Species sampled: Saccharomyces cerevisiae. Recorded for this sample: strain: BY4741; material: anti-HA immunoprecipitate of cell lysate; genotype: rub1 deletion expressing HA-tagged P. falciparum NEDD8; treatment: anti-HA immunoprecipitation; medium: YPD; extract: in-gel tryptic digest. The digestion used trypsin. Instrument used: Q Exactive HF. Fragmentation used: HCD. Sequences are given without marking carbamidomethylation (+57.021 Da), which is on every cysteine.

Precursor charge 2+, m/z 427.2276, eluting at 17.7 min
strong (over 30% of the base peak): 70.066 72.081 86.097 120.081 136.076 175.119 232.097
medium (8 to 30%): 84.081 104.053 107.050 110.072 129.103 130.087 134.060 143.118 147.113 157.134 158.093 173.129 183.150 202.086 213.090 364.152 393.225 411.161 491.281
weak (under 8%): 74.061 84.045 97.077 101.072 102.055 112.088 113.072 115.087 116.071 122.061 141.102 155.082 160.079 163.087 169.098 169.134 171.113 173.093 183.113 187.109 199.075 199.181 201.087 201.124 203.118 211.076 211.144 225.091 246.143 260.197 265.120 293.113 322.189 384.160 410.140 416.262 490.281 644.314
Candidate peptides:
#1 VAEYMLK (0.80)
Interpreted peaks: y1 at 147.113 | y2 at 260.197 | b2 at 171.113 | y1-H2O at 129.103 | y1-NH3 at 130.087 | a2 at 143.118 | internal AEY at 364.152 | imm V at 72.081 | imm E-H2O at 84.045 | imm K-NH3 at 84.081 | imm L/I at 86.097 | imm E at 102.055 | imm M at 104.053 | imm Y at 136.076